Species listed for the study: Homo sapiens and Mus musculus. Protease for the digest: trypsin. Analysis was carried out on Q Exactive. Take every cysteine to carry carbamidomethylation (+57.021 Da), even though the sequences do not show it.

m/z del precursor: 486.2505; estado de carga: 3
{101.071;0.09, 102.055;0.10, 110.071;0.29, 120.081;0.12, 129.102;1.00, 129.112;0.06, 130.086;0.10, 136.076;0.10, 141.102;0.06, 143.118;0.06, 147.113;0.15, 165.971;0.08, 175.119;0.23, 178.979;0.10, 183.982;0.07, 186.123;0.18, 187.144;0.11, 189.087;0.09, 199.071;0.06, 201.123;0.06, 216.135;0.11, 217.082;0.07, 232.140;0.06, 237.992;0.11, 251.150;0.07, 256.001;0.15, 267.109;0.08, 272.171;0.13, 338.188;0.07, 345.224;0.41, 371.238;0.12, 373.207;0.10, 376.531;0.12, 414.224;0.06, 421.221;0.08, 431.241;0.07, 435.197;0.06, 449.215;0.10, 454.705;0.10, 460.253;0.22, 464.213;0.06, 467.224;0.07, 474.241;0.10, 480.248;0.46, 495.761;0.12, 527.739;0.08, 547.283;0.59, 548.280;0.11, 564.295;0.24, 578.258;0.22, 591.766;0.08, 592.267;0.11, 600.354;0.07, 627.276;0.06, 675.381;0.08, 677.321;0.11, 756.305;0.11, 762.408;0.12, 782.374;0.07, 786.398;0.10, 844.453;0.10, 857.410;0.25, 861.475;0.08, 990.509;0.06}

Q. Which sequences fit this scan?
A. ESLHEVSKSDLGR [confident]

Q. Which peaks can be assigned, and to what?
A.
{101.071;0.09 unknown, 102.055;0.10 a1, 110.071;0.29 immonium H, 120.081;0.12 unknown, 129.102;1.00 unknown, 129.112;0.06 immonium R, 130.086;0.10 unknown, 136.076;0.10 unknown, 141.102;0.06 unknown, 143.118;0.06 unknown, 147.113;0.15 unknown, 165.971;0.08 unknown, 175.119;0.23 y1, 178.979;0.10 unknown, 183.982;0.07 unknown, 186.123;0.18 unknown, 187.144;0.11 unknown, 189.087;0.09 a2, 199.071;0.06 b2-H2O, 201.123;0.06 internal-SL, 216.135;0.11 internal-SK, 217.082;0.07 b2, 232.140;0.06 y2, 237.992;0.11 unknown, 251.150;0.07 internal-LH, 256.001;0.15 unknown, 267.109;0.08 internal-HE, 272.171;0.13 unknown, 338.188;0.07 y6²⁺, 345.224;0.41 y3, 371.238;0.12 unknown, 373.207;0.10 unknown, 376.531;0.12 y10³⁺, 414.224;0.06 y11³⁺, 421.221;0.08 unknown, 431.241;0.07 y8²⁺, 435.197;0.06 unknown, 449.215;0.10 b4-H2O, 454.705;0.10 unknown, 460.253;0.22 y4, 464.213;0.06 unknown, 467.224;0.07 b4, 474.241;0.10 unknown, 480.248;0.46 precursor-H2O³⁺, 495.761;0.12 y9²⁺, 527.739;0.08 unknown, 547.283;0.59 y5, 548.280;0.11 unknown, 564.295;0.24 y10²⁺, 578.258;0.22 b5-H2O, 591.766;0.08 unknown, 592.267;0.11 unknown, 600.354;0.07 unknown, 627.276;0.06 unknown, 675.381;0.08 y6, 677.321;0.11 b6-H2O, 756.305;0.11 unknown, 762.408;0.12 y7, 782.374;0.07 b7, 786.398;0.10 unknown, 844.453;0.10 y8-NH3, 857.410;0.25 unknown, 861.475;0.08 y8, 990.509;0.06 y9}